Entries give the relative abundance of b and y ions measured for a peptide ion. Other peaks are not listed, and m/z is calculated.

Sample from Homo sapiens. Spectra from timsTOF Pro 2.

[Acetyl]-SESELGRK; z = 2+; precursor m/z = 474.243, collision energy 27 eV
m/z: 303.21; h: 503; ion: y2
m/z: 346.12; h: 78; ion: b3
m/z: 360.24; h: 86; ion: y3
m/z: 473.32; h: 336; ion: y4
m/z: 475.17; h: 272; ion: b4
m/z: 602.36; h: 444; ion: y5
m/z: 689.39; h: 999; ion: y6
m/z: 801.37; h: 227; ion: b7
m/z: 818.44; h: 343; ion: y7

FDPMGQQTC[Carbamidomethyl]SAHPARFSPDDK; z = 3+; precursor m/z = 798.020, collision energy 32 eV
m/z: 262.14; h: 862; ion: y2
m/z: 263.10; h: 965; ion: b2
m/z: 360.16; h: 999; ion: b3
m/z: 377.17; h: 383; ion: y3
m/z: 474.22; h: 732; ion: y4
m/z: 491.20; h: 500; ion: b4
m/z: 548.22; h: 753; ion: b5
m/z: 676.28; h: 513; ion: b6
m/z: 680.77; h: 841; ion: b12^2+
m/z: 794.86; h: 753; ion: y14^2+
m/z: 804.33; h: 370; ion: b7
m/z: 858.89; h: 581; ion: y15^2+
m/z: 922.92; h: 807; ion: y16^2+
m/z: 951.43; h: 540; ion: y17^2+
m/z: 1016.95; h: 609; ion: y18^2+
m/z: 1032.51; h: 144; ion: y9
m/z: 1065.48; h: 938; ion: y19^2+
m/z: 1065.96; h: 588; ion: b19^2+
m/z: 1122.99; h: 383; ion: y20^2+
m/z: 1123.47; h: 630; ion: b20^2+

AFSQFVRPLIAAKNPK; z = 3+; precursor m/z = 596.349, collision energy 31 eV
m/z: 244.17; h: 115; ion: y2
m/z: 306.14; h: 93; ion: b3
m/z: 314.69; h: 10; ion: y6^2+
m/z: 358.21; h: 135; ion: y3
m/z: 371.23; h: 145; ion: y7^2+
m/z: 434.20; h: 93; ion: b4
m/z: 467.25; h: 102; ion: b8^2+
m/z: 476.30; h: 139; ion: y9^2+
m/z: 486.30; h: 82; ion: y4
m/z: 554.35; h: 174; ion: y10^2+
m/z: 557.34; h: 103; ion: y5
m/z: 603.89; h: 373; ion: y11^2+
m/z: 628.38; h: 256; ion: y6
m/z: 677.42; h: 180; ion: y12^2+
m/z: 715.42; h: 14; ion: b13^2+
m/z: 741.45; h: 236; ion: y13^2+
m/z: 741.46; h: 70; ion: y7
m/z: 772.44; h: 160; ion: b14^2+
m/z: 784.97; h: 999; ion: y14^2+
m/z: 836.44; h: 90; ion: b7
m/z: 854.55; h: 81; ion: y8
m/z: 858.50; h: 77; ion: y15^2+
m/z: 951.60; h: 74; ion: y9
m/z: 1046.58; h: 63; ion: b9
m/z: 1159.66; h: 147; ion: b10
m/z: 1230.70; h: 77; ion: b11

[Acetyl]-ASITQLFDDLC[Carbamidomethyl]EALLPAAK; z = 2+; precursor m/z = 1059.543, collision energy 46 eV
m/z: 314.17; h: 999; ion: b3
m/z: 386.24; h: 837; ion: y4
m/z: 656.36; h: 549; ion: b6
m/z: 972.52; h: 702; ion: y9
m/z: 1085.60; h: 81; ion: y10
m/z: 1200.63; h: 90; ion: y11
m/z: 1315.66; h: 180; ion: y12

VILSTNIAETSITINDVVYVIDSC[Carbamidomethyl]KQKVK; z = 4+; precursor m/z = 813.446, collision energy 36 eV
m/z: 326.24; h: 960; ion: b3
m/z: 413.28; h: 441; ion: b4
m/z: 602.84; h: 596; ion: y10^2+
m/z: 628.37; h: 418; ion: b6
m/z: 684.37; h: 999; ion: y11^2+
m/z: 733.91; h: 101; ion: y12^2+
m/z: 741.45; h: 426; ion: b7
m/z: 783.44; h: 782; ion: y13^2+
m/z: 812.49; h: 464; ion: b8
m/z: 877.49; h: 604; ion: y7
m/z: 897.97; h: 805; ion: y15^2+
m/z: 941.53; h: 178; ion: b9
m/z: 954.52; h: 573; ion: y16^2+
m/z: 1005.04; h: 619; ion: y17^2+
m/z: 1061.58; h: 666; ion: y18^2+
m/z: 1105.10; h: 774; ion: y19^2+
m/z: 1105.60; h: 697; ion: y9
m/z: 1155.62; h: 612; ion: y20^2+
m/z: 1204.67; h: 689; ion: y10
m/z: 1312.20; h: 480; ion: y23^2+
m/z: 1367.74; h: 418; ion: y11

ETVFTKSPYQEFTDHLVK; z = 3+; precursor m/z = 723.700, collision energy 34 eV
m/z: 231.10; h: 619; ion: b2
m/z: 248.67; h: 668; ion: y4^2+
m/z: 359.27; h: 556; ion: y3
m/z: 477.23; h: 577; ion: b4
m/z: 494.76; h: 668; ion: y8^2+
m/z: 496.32; h: 387; ion: y4
m/z: 591.30; h: 957; ion: b10^2+
m/z: 611.35; h: 802; ion: y5
m/z: 688.85; h: 598; ion: y11^2+
m/z: 712.40; h: 394; ion: y6
m/z: 732.36; h: 556; ion: y12^2+
m/z: 796.41; h: 703; ion: y13^2+
m/z: 837.39; h: 915; ion: b14^2+
m/z: 846.93; h: 999; ion: y14^2+
m/z: 859.47; h: 894; ion: y7
m/z: 890.46; h: 584; ion: b8
m/z: 920.47; h: 774; ion: y15^2+
m/z: 970.00; h: 879; ion: y16^2+
m/z: 988.51; h: 232; ion: y8
m/z: 1011.99; h: 640; ion: b17^2+
m/z: 1053.53; h: 471; ion: b9
m/z: 1116.57; h: 232; ion: y9
m/z: 1376.68; h: 211; ion: y11
m/z: 1457.69; h: 77; ion: b12

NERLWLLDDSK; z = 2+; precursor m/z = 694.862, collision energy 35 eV
m/z: 234.14; h: 999; ion: y2
m/z: 349.17; h: 538; ion: y3
m/z: 400.19; h: 765; ion: b3
m/z: 464.20; h: 392; ion: y4
m/z: 577.28; h: 493; ion: y5
m/z: 690.37; h: 455; ion: y6
m/z: 699.36; h: 310; ion: b5
m/z: 812.44; h: 474; ion: b6
m/z: 925.53; h: 576; ion: b7
m/z: 1040.55; h: 778; ion: b8
m/z: 1155.58; h: 816; ion: b9

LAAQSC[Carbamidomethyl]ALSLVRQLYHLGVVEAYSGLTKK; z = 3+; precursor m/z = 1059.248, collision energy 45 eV
m/z: 376.26; h: 407; ion: y3
m/z: 832.95; h: 888; ion: y15^2+
m/z: 837.95; h: 999; ion: b15^2+
m/z: 867.49; h: 546; ion: y8
m/z: 902.44; h: 888; ion: b9
m/z: 963.02; h: 906; ion: b17^2+
m/z: 996.54; h: 768; ion: y9
m/z: 1095.60; h: 398; ion: y10
m/z: 1114.59; h: 194; ion: b11
m/z: 1155.13; h: 647; ion: b21^2+
m/z: 1190.64; h: 823; ion: b22^2+
m/z: 1251.69; h: 500; ion: y12
m/z: 1273.23; h: 777; ion: y23^2+
m/z: 1315.69; h: 842; ion: b24^2+
m/z: 1501.84; h: 416; ion: y14

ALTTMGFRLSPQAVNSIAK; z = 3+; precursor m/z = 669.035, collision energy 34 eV
m/z: 286.18; h: 356; ion: b3
m/z: 331.23; h: 481; ion: y3
m/z: 418.27; h: 151; ion: y4
m/z: 464.27; h: 132; ion: y9^2+
m/z: 518.26; h: 268; ion: b5
m/z: 532.31; h: 162; ion: y5
m/z: 575.29; h: 81; ion: b6
m/z: 631.38; h: 272; ion: y6
m/z: 642.38; h: 312; ion: y12^2+
m/z: 702.41; h: 485; ion: y7
m/z: 715.91; h: 452; ion: y13^2+
m/z: 744.42; h: 577; ion: y14^2+
m/z: 809.94; h: 426; ion: y15^2+
m/z: 830.47; h: 349; ion: y8
m/z: 837.94; h: 327; ion: b16^2+
m/z: 860.46; h: 496; ion: y16^2+
m/z: 878.46; h: 151; ion: b8
m/z: 910.99; h: 999; ion: y17^2+
m/z: 927.53; h: 88; ion: y9
m/z: 967.53; h: 433; ion: y18^2+
m/z: 991.54; h: 330; ion: b9
m/z: 1078.57; h: 165; ion: b10

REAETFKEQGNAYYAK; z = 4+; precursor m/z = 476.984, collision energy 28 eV
m/z: 218.15; h: 999; ion: y2
m/z: 357.19; h: 482; ion: b3
m/z: 381.21; h: 489; ion: y3
m/z: 486.23; h: 836; ion: b4
m/z: 496.25; h: 646; ion: b8^2+
m/z: 544.28; h: 686; ion: y4
m/z: 560.28; h: 510; ion: b9^2+
m/z: 587.28; h: 632; ion: b5
m/z: 588.79; h: 639; ion: b10^2+
m/z: 615.31; h: 265; ion: y5
m/z: 734.35; h: 931; ion: b6
m/z: 862.44; h: 333; ion: b7
m/z: 914.44; h: 313; ion: y8
m/z: 991.48; h: 517; ion: b8